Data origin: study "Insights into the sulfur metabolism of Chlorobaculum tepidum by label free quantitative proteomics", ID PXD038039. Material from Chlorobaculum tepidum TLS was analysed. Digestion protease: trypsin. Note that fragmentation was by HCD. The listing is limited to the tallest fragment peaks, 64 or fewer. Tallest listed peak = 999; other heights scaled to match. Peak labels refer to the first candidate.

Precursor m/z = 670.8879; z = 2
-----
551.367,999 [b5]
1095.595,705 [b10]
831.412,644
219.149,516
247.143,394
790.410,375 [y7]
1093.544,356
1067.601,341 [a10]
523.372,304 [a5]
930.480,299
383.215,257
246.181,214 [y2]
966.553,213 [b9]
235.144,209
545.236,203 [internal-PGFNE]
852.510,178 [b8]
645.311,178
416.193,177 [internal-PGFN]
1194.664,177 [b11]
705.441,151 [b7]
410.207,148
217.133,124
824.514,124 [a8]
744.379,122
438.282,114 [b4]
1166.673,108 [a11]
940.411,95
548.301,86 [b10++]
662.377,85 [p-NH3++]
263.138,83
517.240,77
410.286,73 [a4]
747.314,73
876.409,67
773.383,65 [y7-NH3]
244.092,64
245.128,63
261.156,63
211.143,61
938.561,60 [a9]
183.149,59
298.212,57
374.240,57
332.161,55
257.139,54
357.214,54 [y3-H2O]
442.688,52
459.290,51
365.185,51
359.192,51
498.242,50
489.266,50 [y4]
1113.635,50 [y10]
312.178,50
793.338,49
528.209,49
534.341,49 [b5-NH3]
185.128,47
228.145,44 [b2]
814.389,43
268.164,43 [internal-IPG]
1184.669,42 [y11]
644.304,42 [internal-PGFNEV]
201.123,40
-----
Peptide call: RAPLIPGFNEVK - high
Calculated monoisotopic mass: 1339.7612 Da
Error: +0.0 ppm
Cleavages seen: 9 of 11
Protein: Homoserine kinase (thrB, Q8KAW7)
Residues: 244-255
Order not fixed by the main ion series: P3-L4, P6-G7